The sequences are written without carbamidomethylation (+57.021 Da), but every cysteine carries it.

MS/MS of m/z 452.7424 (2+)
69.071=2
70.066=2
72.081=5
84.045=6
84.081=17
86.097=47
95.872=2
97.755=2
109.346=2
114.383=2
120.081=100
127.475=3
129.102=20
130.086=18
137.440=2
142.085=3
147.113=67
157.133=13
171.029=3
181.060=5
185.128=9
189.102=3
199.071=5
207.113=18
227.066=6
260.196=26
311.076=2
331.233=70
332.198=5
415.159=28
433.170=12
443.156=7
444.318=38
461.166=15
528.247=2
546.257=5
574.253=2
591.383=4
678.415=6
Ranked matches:
  [Gln->pyro-Glu]-QDSFIAIK	confident
Modifications: cyclisation to pyroglutamate on the N-terminus
Elemental formula: C42H65N9O13
Calculated monoisotopic mass: 903.4702 Da
Error: +0.1 ppm
Bond coverage: 6 of 7
From protein: Uncharacterized protein (SAMN05444388_103401, A0A1M5LAX0)
Organism: Flavobacterium johnsoniae
Interpreted peaks:
69.071=2 [?]
70.066=2 [?]
72.081=5 [?]
84.045=6 [a1]
84.081=17 [immonium K-NH3]
86.097=47 [immonium L/I]
95.872=2 [?]
97.755=2 [?]
109.346=2 [?]
114.383=2 [?]
120.081=100 [immonium F]
127.475=3 [?]
129.102=20 [y1-H2O]
130.086=18 [y1-NH3]
137.440=2 [?]
142.085=3 [?]
147.113=67 [y1]
157.133=13 [int. IA-CO]
171.029=3 [?]
181.060=5 [?]
185.128=9 [int. IA]
189.102=3 [?]
199.071=5 [a2]
207.113=18 [?]
227.066=6 [b2]
260.196=26 [y2]
311.076=2 [?]
331.233=70 [y3]
332.198=5 [int. FIA]
415.159=28 [?]
433.170=12 [a4]
443.156=7 [b4-H2O]
444.318=38 [y4]
461.166=15 [b4]
528.247=2 [?]
546.257=5 [a5]
574.253=2 [b5]
591.383=4 [y5]
678.415=6 [y6]

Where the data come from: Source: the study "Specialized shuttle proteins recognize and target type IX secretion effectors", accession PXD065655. Sample source (organism): Flavobacterium johnsoniae. Experimental condition: strain: CJ1827 (streptomycin-resistant derivative of ATCC 17061); material: cell lysate; medium: Casitone Yeast Extract (CYE); extract: anti-GFP co-immunoprecipitation after DSSO cross-linking. Proteins were digested with trypsin. The mass spectrometer was Q Exactive Plus. Fragment m/z values are singly charged equivalents where a charge could be assigned, and as recorded otherwise.